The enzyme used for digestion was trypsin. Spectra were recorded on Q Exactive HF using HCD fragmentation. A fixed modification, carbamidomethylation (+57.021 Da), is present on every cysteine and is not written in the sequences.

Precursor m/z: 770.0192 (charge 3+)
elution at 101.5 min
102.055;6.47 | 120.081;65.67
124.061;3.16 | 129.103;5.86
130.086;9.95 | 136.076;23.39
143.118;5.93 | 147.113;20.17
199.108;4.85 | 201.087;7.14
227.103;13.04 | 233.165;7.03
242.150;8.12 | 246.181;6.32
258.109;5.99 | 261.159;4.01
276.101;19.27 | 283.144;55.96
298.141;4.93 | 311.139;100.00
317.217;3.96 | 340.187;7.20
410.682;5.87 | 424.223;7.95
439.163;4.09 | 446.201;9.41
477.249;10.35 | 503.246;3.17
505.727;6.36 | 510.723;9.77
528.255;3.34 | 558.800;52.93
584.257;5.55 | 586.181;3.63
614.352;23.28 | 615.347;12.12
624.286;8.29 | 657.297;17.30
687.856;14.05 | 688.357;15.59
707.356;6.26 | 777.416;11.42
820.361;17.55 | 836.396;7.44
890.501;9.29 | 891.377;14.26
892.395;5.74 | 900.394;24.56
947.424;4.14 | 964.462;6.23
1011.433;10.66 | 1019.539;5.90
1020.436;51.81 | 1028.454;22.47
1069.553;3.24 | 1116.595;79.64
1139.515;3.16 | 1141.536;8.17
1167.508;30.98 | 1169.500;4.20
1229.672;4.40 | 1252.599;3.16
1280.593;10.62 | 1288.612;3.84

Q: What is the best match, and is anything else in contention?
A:
1. RANGEEYAEFLQEFM(ox)CAVK (99%)

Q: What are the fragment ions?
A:
102.055,imm. E
120.081,imm. F
129.103,y1-H2O
130.086,y1-NH3
136.076,imm. Y
147.113,y1
201.087,int(AE)
233.165,int(FL-CO)
242.150,int(LQ)
246.181,y2
258.109,int(QE)
261.159,int(FL)
317.217,y3
410.682,b7++
446.201,b8++
477.249,y4
505.727,y8-H2O++
510.723,b9++
528.255,b5
584.257,b10++
624.286,y5
657.297,b6
707.356,y6-CH4SO
820.361,b7
836.396,y7-CH4SO
900.394,y7
964.462,y8-CH4SO
1011.433,y8-NH3
1020.436,b9
1028.454,y8
1139.515,a10
1141.536,y9
1167.508,b10
1252.599,a11
1280.593,b11
1288.612,y10

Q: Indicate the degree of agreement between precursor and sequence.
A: The mass error is +2.5 ppm, as the calculated m/z is 770.0173.

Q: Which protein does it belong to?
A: NADP-dependent malic enzyme 3 (NADP-ME3, Q9XGZ0), residues 249 to 267; the same sequence is also encoded elsewhere (other genes: 3).

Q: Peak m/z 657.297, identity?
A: m/z 657.297 is identified as b6, representing the first 6 residues (RANGEE), charge 1+.

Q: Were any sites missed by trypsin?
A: Missed cleavages: 1; C-terminal to R1.